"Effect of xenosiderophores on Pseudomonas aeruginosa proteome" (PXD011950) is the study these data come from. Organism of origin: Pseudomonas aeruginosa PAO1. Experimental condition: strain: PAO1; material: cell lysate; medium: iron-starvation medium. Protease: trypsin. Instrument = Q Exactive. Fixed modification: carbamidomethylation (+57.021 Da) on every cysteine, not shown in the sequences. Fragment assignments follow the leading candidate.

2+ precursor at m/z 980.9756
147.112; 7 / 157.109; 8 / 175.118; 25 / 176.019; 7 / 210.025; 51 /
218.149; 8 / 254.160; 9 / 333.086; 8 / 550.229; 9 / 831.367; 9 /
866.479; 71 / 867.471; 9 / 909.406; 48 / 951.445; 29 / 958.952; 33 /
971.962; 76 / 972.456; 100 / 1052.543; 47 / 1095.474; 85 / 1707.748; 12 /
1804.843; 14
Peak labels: 175.12 = y1, 909.41 = y7, 1095.47 = y9, 1804.84 = y16, 254.16 = b2, 866.48 = b8, 1052.54 = b10, 157.11 = y1-H2O, 971.96 = parent-H2O^2, 972.46 = parent-NH3^2
Top candidate: RPSVTPLDADCQALMMR, probability 0.90
Mods: only the fixed ones | Calculated monoisotopic mass: 1959.9329 Da | Mass error: +1.9 ppm | Cleavages seen: 5 of 16 | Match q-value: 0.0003 | From protein: Succinyl-diaminopimelate desuccinylase (dapE, Q9I4H5) | Location: 21-37 | Protein's organism: Pseudomonas aeruginosa | Measured neutral mass: 1959.937 Da